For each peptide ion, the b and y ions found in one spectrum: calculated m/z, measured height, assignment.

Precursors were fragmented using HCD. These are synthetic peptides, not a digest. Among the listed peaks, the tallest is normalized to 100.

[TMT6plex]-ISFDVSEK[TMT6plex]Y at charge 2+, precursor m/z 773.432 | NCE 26
343.2543[55] [b1] / 430.2863[17] [b2] / 539.3391[29] [y2] / 577.3547[9] [b3] /
668.3817[6] [y3] / 682.8950[64] [b8²⁺] / 692.3817[100] [b4] / 755.4137[30] [y4] /
791.4501[21] [b5] / 854.4821[94] [y5] / 878.4821[8] [b6] / 969.5090[25] [y6] /
1007.5247[21] [b7] / 1116.5775[24] [y7] / 1203.6095[100] [y8]

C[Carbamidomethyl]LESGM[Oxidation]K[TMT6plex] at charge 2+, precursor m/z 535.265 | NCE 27
274.1220[93] [b2] / 376.2757[35] [y1] / 398.7072[11] [y5²⁺] / 403.1646[55] [b3] /
455.2493[8] [y6²⁺] / 490.1966[15] [b4] / 523.3112[11] [y2] / 580.3326[52] [y3] /
667.3646[98] [y4] / 796.4072[100] [y5]

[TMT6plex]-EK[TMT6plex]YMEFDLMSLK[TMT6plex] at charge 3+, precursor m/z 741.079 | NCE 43
358.7390[13] [b2²⁺] / 359.2128[16] [b1] / 376.2757[57] [y1] / 440.2707[22] [b3²⁺] /
489.3598[20] [y2] / 505.7909[19] [b4²⁺] / 570.3122[31] [b5²⁺] / 576.3918[43] [y3] /
643.8464[8] [b6²⁺] / 701.3599[100] [b7²⁺] / 707.4323[22] [y4] / 716.4707[6] [b2] /
757.9019[8] [b8²⁺] / 820.5164[13] [y5] / 866.9382[2] [b10²⁺] / 879.5340[5] [b3] /
935.5433[4] [y6] / 1010.5745[3] [b4] / 1082.6117[3] [y7] / 1139.6171[4] [b5] /
1211.6543[1] [y8] / 1401.7124[7] [b7]

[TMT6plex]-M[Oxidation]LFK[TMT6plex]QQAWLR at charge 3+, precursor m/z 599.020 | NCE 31
175.1190[100] [y1] / 288.2030[7] [y2] / 377.2056[13] [b1] / 497.8116[11] [b4²⁺] /
545.3195[11] [y4] / 561.8409[7] [b5²⁺] / 579.8509[15] [y7²⁺] / 625.8702[22] [b6²⁺] /
653.3851[31] [y8²⁺] / 661.3887[63] [b7²⁺] / 673.3780[9] [y5] / 709.9271[44] [y9²⁺] /
754.4284[35] [b8²⁺] / 810.9705[39] [b9²⁺]

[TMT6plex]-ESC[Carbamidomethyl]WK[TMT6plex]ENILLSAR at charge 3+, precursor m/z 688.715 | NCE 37
175.1190[67] [y1] / 246.1561[9] [y2] / 333.1881[16] [y3] / 359.2128[29] [b1] /
446.2722[15] [y4] / 559.3562[20] [y5] / 575.3100[28] [b5²⁺] / 606.2755[17] [b3] /
636.8955[8] [y9²⁺] / 639.8313[33] [b6²⁺] / 672.4403[10] [y6] / 696.8527[100] [b7²⁺] /
729.9351[9] [y10²⁺] / 753.3948[67] [b8²⁺] / 786.4832[22] [y7] / 792.3548[7] [b4] /
809.9505[61] [y11²⁺] / 853.4665[33] [y12²⁺] / 866.4788[17] [b10²⁺] / 909.9949[11] [b11²⁺] /
915.5258[21] [y8] / 945.5134[26] [b12²⁺] / 1272.7837[2] [y9]

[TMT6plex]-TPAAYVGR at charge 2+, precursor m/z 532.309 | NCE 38
175.1190[27] [y1] / 232.1404[4] [y2] / 331.2179[48] [b1] / 494.2722[4] [y4] /
499.3078[8] [b3] / 565.3093[5] [y5] / 570.3448[35] [b4] / 636.3464[5] [y6] /
733.4082[100] [b5] / 832.4766[8] [b6] / 889.4981[6] [b7]

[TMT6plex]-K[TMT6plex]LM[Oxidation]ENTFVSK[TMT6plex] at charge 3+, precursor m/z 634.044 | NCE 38
294.2177[16] [b1²⁺] / 350.7597[16] [b2²⁺] / 376.2757[31] [y1] / 424.2774[7] [b3²⁺] /
463.3078[100] [y2] / 488.7987[7] [b4²⁺] / 545.8202[18] [b5²⁺] / 562.3762[71] [y3] /
587.4281[11] [b1] / 596.3440[24] [b6²⁺] / 669.8782[15] [b7²⁺] / 700.5121[5] [b2] /
709.4446[45] [y4] / 719.4124[6] [b8²⁺] / 810.4922[17] [y5] / 924.5352[12] [y6] /
1053.5778[7] [y7] / 1524.8496[2] [b9]

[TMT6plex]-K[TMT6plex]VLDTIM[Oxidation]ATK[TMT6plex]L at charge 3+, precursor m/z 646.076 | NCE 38
294.2177[7] [b1²⁺] / 343.7519[11] [b2²⁺] / 400.2939[13] [b3²⁺] / 457.8074[100] [b4²⁺] /
489.3598[14] [y2] / 508.3312[47] [b5²⁺] / 564.8733[29] [b6²⁺] / 590.4075[15] [y3] /
638.3910[10] [b7²⁺] / 661.4446[21] [y4] / 673.9095[3] [b8²⁺] / 686.4965[2] [b2] /
724.4333[1] [b9²⁺] / 808.4800[5] [y5] / 914.6075[5] [b4] / 1015.6552[3] [b5] /
1022.6118[2] [y7] / 1128.7393[2] [b6]

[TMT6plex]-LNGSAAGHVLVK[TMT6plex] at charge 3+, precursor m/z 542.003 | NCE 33
343.2543[2] [b1] / 376.2757[37] [y1] / 412.7814[6] [y5²⁺] / 441.2921[3] [y6²⁺] /
469.2563[100] [b8²⁺] / 475.3441[46] [y2] / 476.8107[2] [y7²⁺] / 518.7905[39] [b9²⁺] /
575.3325[18] [b10²⁺] / 588.4282[88] [y3] / 601.3507[4] [b4] / 624.8668[3] [b11²⁺] /
672.3878[11] [b5] / 687.4966[38] [y4] / 743.4249[14] [b6] / 800.4464[71] [b7] /
881.5770[2] [y6] / 937.5053[4] [b8]

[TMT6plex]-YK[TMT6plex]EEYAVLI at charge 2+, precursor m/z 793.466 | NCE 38
132.1019[1] [y1] / 245.1860[7] [y2] / 393.2336[2] [b1] / 504.7920[32] [b4²⁺] /
586.3236[55] [b5²⁺] / 621.8422[100] [b6²⁺] / 671.3764[34] [b7²⁺] / 727.9184[5] [b8²⁺] /
750.4915[1] [b2] / 879.5340[1] [b3] / 1008.5766[3] [b4] / 1171.6399[3] [b5] /
1242.6770[6] [b6] / 1341.7455[1] [b7]

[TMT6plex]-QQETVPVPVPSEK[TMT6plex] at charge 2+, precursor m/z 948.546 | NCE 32
358.2288[27] [b1] / 376.2757[20] [y1] / 486.2874[12] [b2] / 505.3183[5] [y2] /
592.3503[2] [y3] / 615.3300[22] [b3] / 689.4031[100] [y4] / 716.3776[48] [b4] /
788.4716[8] [y5] / 815.4460[79] [b5] / 885.5243[65] [y6] / 912.4988[6] [b6] /
984.5927[6] [y7] / 1011.5672[30] [b7] / 1081.6455[52] [y8] / 1108.6200[1] [b8] /
1180.7139[6] [y9] / 1207.6884[13] [b9] / 1281.7616[3] [y10] / 1410.8042[2] [y11] /
1520.8158[2] [b12] / 1538.8628[2] [y12]

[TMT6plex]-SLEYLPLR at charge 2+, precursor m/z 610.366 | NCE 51
175.1190[53] [y1] / 288.2030[3] [y2] / 317.2022[38] [b1] / 385.2558[13] [y3] /
430.2863[34] [b2] / 498.3398[3] [y4] / 559.3289[100] [b3] / 661.4032[5] [y5] /
722.3922[21] [b4] / 790.4457[1] [y6] / 835.4763[2] [b5]

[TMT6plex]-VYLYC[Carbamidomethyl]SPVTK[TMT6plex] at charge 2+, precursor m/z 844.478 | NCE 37
329.2386[97] [b1] / 376.2757[54] [y1] / 477.3234[58] [y2] / 492.3019[100] [b2] /
576.3918[9] [y3] / 605.3860[78] [b3] / 673.4446[79] [y4] / 760.4766[35] [y5] /
768.4493[34] [b4] / 920.5073[33] [y6] / 928.4800[27] [b5] / 1015.5120[23] [b6] /
1083.5706[31] [y7] / 1196.6547[14] [y8] / 1211.6332[5] [b8] / 1312.6809[5] [b9] /
1359.7180[15] [y9]